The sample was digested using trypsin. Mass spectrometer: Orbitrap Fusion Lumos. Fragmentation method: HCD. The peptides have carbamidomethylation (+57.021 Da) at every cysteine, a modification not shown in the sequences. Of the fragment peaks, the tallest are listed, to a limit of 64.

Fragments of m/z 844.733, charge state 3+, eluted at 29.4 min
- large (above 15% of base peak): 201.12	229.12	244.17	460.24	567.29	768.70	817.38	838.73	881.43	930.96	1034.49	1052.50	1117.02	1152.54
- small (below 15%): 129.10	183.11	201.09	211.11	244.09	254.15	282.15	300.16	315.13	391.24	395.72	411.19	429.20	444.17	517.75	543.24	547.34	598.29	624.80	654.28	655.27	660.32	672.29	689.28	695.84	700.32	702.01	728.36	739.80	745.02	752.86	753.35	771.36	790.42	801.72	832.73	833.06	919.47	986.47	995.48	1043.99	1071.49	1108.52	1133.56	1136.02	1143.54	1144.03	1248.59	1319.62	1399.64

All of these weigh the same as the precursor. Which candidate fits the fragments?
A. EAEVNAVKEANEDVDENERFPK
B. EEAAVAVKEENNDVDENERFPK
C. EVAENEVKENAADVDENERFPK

EVAENEVKENAADVDENERFPK (C). How many b and y ions does each candidate match? 21 for A, 16 for B and 33 for C.

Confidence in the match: 0.99
Peaks accounted for: {"244.17": "y2", "391.24": "y3", "547.34": "y4", "790.42": "y6", "395.72": "y6++", "919.47": "y7", "460.24": "y7++", "1034.49": "y8", "517.75": "y8++", "1133.56": "y9", "567.29": "y9++", "1248.59": "y10", "624.80": "y10++", "1319.62": "y11", "660.32": "y11++", "695.84": "y12++", "752.86": "y13++", "817.38": "y14++", "881.43": "y15++", "930.96": "y16++", "995.48": "y17++", "1052.50": "y18++", "1117.02": "y19++", "745.02": "y19+++", "1152.54": "y20++", "768.70": "y20+++", "801.72": "y21+++", "229.12": "b2", "300.16": "b3", "429.20": "b4", "543.24": "b5", "672.29": "b6", "771.36": "b7", "1399.64": "b13", "700.32": "b13++", "1071.49": "b19++", "129.10": "y1-H2O", "986.47": "y17-H2O++", "1043.99": "y18-NH3++", "1108.52": "y19-NH3++", "1143.54": "y20-H2O++", "1144.03": "y20-NH3++", "211.11": "b2-H2O", "282.15": "b3-H2O", "411.19": "b4-H2O", "654.28": "b6-H2O", "598.29": "b11-H2O++", "1136.02": "b20-H2O++", "201.12": "a2", "838.73": "precursor-H2O+++", "201.09": "int. AE", "244.09": "int. EN", "315.13": "int. AEN", "444.17": "int. AENE", "753.35": "y13++ isotope"}